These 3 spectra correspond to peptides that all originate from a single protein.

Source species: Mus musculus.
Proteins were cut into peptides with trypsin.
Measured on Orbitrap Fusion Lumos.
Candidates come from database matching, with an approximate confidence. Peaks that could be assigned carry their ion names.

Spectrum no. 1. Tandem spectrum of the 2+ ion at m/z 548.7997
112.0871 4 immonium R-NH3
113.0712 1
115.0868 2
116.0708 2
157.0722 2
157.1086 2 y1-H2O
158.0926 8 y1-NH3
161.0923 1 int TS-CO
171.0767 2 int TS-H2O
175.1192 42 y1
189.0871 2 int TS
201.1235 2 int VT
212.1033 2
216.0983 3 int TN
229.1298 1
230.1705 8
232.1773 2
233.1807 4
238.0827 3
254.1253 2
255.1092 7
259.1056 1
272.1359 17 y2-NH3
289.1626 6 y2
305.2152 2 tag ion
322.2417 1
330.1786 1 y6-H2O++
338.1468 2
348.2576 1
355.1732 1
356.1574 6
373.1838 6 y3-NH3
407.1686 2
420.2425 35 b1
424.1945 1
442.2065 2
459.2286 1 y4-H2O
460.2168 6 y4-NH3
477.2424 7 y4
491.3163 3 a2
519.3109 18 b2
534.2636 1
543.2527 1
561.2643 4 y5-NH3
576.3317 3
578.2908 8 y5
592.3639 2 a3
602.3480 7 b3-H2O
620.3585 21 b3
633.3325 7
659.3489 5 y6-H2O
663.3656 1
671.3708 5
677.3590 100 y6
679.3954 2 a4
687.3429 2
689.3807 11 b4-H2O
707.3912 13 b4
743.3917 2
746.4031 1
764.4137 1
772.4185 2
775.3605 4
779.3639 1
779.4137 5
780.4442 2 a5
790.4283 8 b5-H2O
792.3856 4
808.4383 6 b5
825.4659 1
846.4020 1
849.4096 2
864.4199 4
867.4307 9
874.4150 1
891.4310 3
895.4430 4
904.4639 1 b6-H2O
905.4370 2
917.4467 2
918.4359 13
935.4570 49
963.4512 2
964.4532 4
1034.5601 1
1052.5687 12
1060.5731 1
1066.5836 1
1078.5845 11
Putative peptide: (+304.21)-DVTSTNR
Confidence: confident

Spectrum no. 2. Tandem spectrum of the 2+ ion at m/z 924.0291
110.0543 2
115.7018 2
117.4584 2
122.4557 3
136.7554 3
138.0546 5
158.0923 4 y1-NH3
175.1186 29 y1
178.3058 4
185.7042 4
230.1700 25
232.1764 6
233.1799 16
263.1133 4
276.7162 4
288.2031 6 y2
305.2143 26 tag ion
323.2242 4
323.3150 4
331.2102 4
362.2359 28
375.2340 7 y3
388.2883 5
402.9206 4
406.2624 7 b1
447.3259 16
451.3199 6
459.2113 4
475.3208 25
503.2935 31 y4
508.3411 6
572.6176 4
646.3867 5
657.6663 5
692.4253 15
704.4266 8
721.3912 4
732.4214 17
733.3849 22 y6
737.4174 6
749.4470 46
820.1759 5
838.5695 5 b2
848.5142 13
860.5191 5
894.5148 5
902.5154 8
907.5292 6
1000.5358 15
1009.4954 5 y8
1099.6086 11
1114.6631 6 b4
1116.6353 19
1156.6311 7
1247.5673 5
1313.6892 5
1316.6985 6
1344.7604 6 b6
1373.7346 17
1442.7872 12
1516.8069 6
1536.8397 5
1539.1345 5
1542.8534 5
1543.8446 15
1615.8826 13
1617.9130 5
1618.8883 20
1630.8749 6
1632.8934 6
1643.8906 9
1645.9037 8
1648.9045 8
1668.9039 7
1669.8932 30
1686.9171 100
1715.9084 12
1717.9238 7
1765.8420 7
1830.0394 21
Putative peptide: (+304.21)-TK(+304.21)FETEQSLR
Confidence: confident

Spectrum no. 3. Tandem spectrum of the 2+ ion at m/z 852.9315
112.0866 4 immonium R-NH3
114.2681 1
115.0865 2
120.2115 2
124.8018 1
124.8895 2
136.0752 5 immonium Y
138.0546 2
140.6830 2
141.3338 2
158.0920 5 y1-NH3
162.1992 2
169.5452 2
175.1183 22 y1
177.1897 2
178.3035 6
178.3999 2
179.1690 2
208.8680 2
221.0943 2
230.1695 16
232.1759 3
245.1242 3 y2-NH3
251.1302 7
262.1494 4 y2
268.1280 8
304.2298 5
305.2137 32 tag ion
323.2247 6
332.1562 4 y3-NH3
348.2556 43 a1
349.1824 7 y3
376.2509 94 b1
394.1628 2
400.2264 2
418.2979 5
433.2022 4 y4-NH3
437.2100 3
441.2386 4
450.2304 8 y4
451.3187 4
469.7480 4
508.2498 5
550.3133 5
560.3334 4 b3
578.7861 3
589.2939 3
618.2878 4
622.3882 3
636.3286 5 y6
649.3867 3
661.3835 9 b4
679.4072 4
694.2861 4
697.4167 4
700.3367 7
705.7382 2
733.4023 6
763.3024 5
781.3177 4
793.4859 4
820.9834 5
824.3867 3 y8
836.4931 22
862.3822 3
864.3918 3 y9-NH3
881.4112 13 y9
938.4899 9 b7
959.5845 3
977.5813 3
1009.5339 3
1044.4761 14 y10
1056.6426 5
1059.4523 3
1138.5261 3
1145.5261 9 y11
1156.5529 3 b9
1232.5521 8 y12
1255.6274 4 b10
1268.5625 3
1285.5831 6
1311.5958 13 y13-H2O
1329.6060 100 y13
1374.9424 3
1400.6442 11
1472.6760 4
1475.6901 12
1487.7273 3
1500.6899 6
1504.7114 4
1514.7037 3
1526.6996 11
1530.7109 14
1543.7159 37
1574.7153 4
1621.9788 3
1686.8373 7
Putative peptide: (+304.21)-APSTYGGMSVTSSR
Confidence: confident

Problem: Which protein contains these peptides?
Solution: Keratin, type I cytoskeletal 14 (Krt14, Q61781).

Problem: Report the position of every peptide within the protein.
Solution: APSTYGGMSVTSSR (38-51), TKFETEQSLR (208-217), DVTSTNR (452-458).

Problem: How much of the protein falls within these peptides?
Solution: That is 31 of 484 residues, so 6%.